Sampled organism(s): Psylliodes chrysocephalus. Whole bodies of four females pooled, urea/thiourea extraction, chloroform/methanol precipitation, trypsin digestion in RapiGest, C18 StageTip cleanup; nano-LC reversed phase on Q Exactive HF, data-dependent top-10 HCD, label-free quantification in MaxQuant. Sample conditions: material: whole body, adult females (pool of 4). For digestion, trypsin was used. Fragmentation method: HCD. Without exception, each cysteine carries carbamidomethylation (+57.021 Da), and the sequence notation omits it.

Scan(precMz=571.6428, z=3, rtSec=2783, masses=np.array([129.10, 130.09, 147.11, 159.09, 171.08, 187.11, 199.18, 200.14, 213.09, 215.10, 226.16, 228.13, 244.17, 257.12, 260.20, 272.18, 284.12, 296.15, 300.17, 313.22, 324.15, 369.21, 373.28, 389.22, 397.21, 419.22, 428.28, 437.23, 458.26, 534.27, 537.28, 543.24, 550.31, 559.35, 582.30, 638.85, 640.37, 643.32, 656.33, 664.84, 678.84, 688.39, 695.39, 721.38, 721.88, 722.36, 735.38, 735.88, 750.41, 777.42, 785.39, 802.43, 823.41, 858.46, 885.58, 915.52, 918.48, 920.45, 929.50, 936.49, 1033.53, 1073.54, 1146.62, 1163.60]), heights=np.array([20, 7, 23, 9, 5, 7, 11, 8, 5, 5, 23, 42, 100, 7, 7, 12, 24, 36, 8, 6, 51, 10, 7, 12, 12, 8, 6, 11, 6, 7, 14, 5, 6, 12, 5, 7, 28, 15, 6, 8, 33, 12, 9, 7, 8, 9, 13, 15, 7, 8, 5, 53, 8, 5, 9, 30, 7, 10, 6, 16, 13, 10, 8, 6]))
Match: HWLLGDTLHPDAIPK
Reliability: confident
Modifications: none; Chemical formula: C80H121N21O21; Precursor mass error: +1.2 ppm; Backbone bonds with an ion: 11 of 14; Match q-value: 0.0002; Protein match: Titin (PSYICH_LOCUS13344, A0A9P0D1M7)
Fragment matches: 147.11: y_1, 244.17: y_2, 428.28: y_4, 640.37: y_6, 777.42: y_7, 389.22: y_7^2+, 1163.60: y_11, 582.30: y_11^2+, 638.85: y_12^2+, 695.39: y_13^2+, 324.15: b_2, 437.23: b_3, 550.31: b_4, 722.36: b_6, 823.41: b_7, 936.49: b_8, 1073.54: b_9, 537.28: b_9^2+, 643.32: b_11^2+, 678.84: b_12^2+, 735.38: b_13^2+, 129.10: y_1-H2O, 130.09: y_1-NH3, 226.16: y_2-H2O, 419.22: b_3-H2O, 918.48: b_8-H2O, 296.15: a_2, 213.09: internal PD, 272.18: internal WL-CO, 284.12: internal PDA, 300.17: internal WL, 397.21: internal PDAI, 159.09: immonium W, 735.88: b_13^2+ isotope